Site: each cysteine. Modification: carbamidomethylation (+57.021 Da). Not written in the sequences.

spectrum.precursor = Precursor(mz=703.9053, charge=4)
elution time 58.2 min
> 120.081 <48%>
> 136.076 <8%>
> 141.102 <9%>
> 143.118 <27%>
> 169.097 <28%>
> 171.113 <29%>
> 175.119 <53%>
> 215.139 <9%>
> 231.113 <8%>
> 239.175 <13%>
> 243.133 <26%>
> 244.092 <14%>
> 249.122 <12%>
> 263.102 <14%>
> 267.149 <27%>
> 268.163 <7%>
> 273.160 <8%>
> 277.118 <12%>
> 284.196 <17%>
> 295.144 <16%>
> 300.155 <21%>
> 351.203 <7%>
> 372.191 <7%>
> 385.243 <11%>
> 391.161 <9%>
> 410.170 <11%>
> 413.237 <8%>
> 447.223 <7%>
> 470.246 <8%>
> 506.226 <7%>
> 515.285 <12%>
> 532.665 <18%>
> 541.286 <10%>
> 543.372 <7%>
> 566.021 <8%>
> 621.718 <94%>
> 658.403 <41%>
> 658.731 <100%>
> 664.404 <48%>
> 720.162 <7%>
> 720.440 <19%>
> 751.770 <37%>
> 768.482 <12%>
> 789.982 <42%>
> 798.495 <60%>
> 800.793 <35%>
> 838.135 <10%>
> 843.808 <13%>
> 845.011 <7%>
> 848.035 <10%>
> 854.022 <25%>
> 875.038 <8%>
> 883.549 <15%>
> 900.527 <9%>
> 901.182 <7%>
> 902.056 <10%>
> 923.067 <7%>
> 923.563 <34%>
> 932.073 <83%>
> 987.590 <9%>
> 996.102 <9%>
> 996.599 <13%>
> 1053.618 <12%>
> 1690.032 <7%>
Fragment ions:
* 175.119 = y1
* 543.372 = y4
* 798.495 = y14++
* 532.665 = y14+++
* 848.035 = y15++
* 883.549 = y16++
* 932.073 = y17++
* 621.718 = y17+++
* 996.102 = y18++
* 664.404 = y18+++
* 1053.618 = y19++
* 751.770 = y20+++
* 800.793 = y21+++
* 843.808 = y22+++
* 171.113 = b2
* 284.196 = b3
* 413.237 = b4
* 789.982 = y14-NH3++
* 875.038 = y16-NH3++
* 987.590 = y18-NH3++
* 143.118 = a2
* 385.243 = a4
* 141.102 = PA-CO internal
* 169.097 = PA internal
* 215.139 = LE-CO internal
* 243.133 = LE internal
* 244.092 = DQ internal
* 249.122 = EF-CO internal
* 263.102 = FD internal
* 267.149 = FF-CO internal
* 268.163 = PAV internal
* 277.118 = EF internal
* 295.144 = FF internal
* 300.155 = GLE internal
* 391.161 = FDQ internal
* 410.170 = FFD internal
* 447.223 = GLEF internal
* 120.081 = imm F
* 996.599 = y18++ isotope
Candidate: LGLEFFDQPAVPLARAFLGQVLVRR (confidence 0.99)
Theoretical neutral mass: 2811.5912 Da; Precursor error: +0.3 ppm; Share of listed intensity explained: 70%; Cleavages seen: 12 of 24; From protein: DNA-3-methyladenine glycosylase (MPG, P29372); Organism: Homo sapiens

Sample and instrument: Taxonomy: Homo sapiens. Protease used: trypsin. Fragment ions were generated by HCD.